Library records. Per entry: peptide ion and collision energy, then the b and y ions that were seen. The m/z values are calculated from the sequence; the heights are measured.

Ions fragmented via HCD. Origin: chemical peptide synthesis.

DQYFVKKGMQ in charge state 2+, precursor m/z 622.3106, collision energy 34
147.076 39 y1
244.093 100 b2
278.117 4 y2
335.138 2 y3
345.702 1 y6(2+)
407.156 26 b3
419.236 7 y7(2+)
463.233 31 y4
500.768 16 y8(2+)
554.225 5 b4
564.797 5 y9(2+)
591.328 35 y5
690.397 29 y6
837.465 31 y7
909.483 1 b7
966.504 3 b8
1000.528 19 y8
1097.545 3 b9

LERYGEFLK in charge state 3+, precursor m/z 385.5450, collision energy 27
147.113 20 y1
243.134 2 b2
260.197 7 y2
399.235 2 b3
407.265 6 y3
456.751 18 y7(2+)
521.272 100 y8(2+)
536.308 2 y4
593.329 3 y5
619.320 2 b5
748.362 7 b6
756.393 2 y6
895.431 17 b7

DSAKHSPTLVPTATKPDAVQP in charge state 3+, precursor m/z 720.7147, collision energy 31
116.071 100 y1
203.066 5 b2
244.129 10 y2
412.698 15 b8(2+)
469.241 73 b9(2+)
518.775 59 b10(2+)
539.257 6 b5
562.801 10 y11(2+)
567.301 4 b11(2+)
612.335 6 y12(2+)
617.825 3 b12(2+)
626.289 27 b6
653.344 4 b13(2+)
723.342 3 b7
754.409 5 y7
767.915 4 b15(2+)
811.443 8 y16(2+)
824.390 9 b8
855.457 6 y8
909.473 12 b18(2+)
926.494 6 y9
937.474 29 b9
959.007 22 b19(2+)
1023.055 21 y20(2+)
1027.542 8 y10
1036.542 81 b10
1124.595 62 y11

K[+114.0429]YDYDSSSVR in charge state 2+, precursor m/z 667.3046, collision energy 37
175.119 16 y1
274.187 3 y2
361.219 3 y3
406.208 5 b2
407.190 2 y7(2+)
448.251 7 y4
521.235 6 b3
535.283 58 y5
650.310 26 y6
813.374 53 y7
928.401 100 y8
1091.464 54 y9

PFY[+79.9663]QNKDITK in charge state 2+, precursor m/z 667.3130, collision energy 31
147.113 47 y1
245.128 41 b2
248.160 98 y2
361.245 47 y3
429.681 2 b6(2+)
476.271 30 y4
487.194 49 b7(2+)
488.158 42 b3
543.736 20 b8(2+)
545.252 36 y8(2+)
594.260 15 b9(2+)
604.366 17 y5
616.217 30 b4
618.787 100 y9(2+)
718.409 25 y6
730.260 24 b5
846.468 18 y7
858.355 21 b6
973.382 47 b7
1086.466 41 b8
1089.498 63 y8
1187.513 9 b9
1236.566 28 y9

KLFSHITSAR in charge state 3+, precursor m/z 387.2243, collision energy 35
175.119 27 y1
242.186 2 b2
246.156 4 y2
307.176 3 b5(2+)
333.188 20 y3
342.693 40 y6(2+)
386.209 25 y7(2+)
434.236 100 y4
459.743 14 y8(2+)
476.287 3 b4
516.285 8 y9(2+)
547.320 49 y5
613.346 10 b5
684.379 8 y6
771.411 16 y7
918.479 3 y8

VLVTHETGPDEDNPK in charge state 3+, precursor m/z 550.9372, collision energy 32
147.113 3 y1
213.160 65 b2
244.166 38 y2
312.228 2 b3
340.192 1 b6(2+)
358.208 20 y3
407.682 27 y7(2+)
436.193 6 y8(2+)
473.235 13 y4
550.335 2 b5
602.278 25 y5
619.768 99 y11(2+)
670.292 64 y12(2+)
679.377 4 b6
717.305 23 y6
719.826 100 y13(2+)
776.368 62 y14(2+)
780.425 3 b7
814.358 26 y7
837.446 6 b8
871.379 41 y8
972.427 57 y9
1101.469 36 y10
1238.528 6 y11
1339.576 2 y12

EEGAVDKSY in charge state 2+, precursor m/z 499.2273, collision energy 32
182.081 70 y1
259.092 26 b2
269.113 19 y2
306.155 8 y5(2+)
316.114 9 b3
341.674 3 y6(2+)
387.151 4 b4
397.208 45 y3
512.235 100 y4
611.304 72 y5
682.341 8 y6
739.362 40 y7
816.373 8 b8
868.405 3 y8

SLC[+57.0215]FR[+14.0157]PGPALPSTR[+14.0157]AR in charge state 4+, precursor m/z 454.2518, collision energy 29
201.123 4 b2
351.206 4 y6(2+)
436.262 3 y12(3+)
443.267 1 y8(2+)
485.284 21 y13(3+)
491.793 2 y9(2+)
520.304 2 y10(2+)
538.628 100 y14(3+)
568.830 8 y11(2+)
576.323 4 y15(3+)
701.405 2 y6

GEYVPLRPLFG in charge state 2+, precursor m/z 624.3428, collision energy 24
187.071 5 b2
223.108 3 y2
350.135 55 b3
400.245 14 y7(2+)
433.245 3 y4
449.203 18 b4
449.779 3 y8(2+)
586.827 3 b10(2+)
589.346 2 y5
702.430 2 y6
799.482 100 y7
815.441 4 b7
898.551 6 y8
1025.578 3 b9
1061.614 3 y9

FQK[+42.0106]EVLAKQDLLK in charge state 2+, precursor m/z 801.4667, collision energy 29
147.113 37 y1
260.197 31 y2
276.134 55 b2
373.281 25 y3
446.240 64 b3
488.308 7 y4
575.282 37 b4
615.330 14 b10(2+)
616.366 13 y5
663.903 100 y11(2+)
671.872 13 b11(2+)
674.351 25 b5
727.932 30 y12(2+)
787.435 31 b6
815.499 70 y7
858.472 11 b7
928.583 84 y8
1027.651 57 y9
1156.694 62 y10
1229.652 9 b10
1326.799 85 y11
1455.821 9 b12